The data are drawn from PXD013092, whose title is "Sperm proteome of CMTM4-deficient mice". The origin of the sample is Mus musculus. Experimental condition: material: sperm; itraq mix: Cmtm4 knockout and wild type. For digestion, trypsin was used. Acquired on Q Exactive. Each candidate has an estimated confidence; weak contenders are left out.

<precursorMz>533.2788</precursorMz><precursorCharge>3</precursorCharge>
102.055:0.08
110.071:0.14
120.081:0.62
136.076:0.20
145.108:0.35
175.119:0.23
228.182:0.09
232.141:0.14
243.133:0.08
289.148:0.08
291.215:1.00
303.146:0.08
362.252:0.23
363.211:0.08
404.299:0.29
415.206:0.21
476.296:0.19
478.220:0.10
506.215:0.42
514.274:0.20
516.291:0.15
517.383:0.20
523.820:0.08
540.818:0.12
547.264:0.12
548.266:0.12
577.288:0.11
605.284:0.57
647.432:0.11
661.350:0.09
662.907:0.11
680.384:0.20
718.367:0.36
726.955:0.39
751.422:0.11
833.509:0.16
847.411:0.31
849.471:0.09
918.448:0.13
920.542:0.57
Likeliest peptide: (+144.10)-SNC(+57.02)VLEAFGNAK(+144.10)
Estimated confidence: 99%
Calculated mass: 1596.8174 Da
Precursor error: -1.7 ppm
Bond coverage: 9 of 11
Species: Mus musculus
Precursor neutral mass: 1596.815 Da
Order not shown by the fragments: N2-C3, F8-G9
Peak annotations: y1 = 291.215, y2 = 362.252, y3 = 476.296, y5 = 680.384, y6 = 751.422, b1 = 232.141, b3 = 506.215, b4 = 605.284, b5 = 718.367, b6 = 847.411, b7 = 918.448, y4-NH3 = 516.291, a3 = 478.220, a4 = 577.288, internal LE = 243.133, imm E = 102.055, imm F = 120.081, cleaved tag = 145.108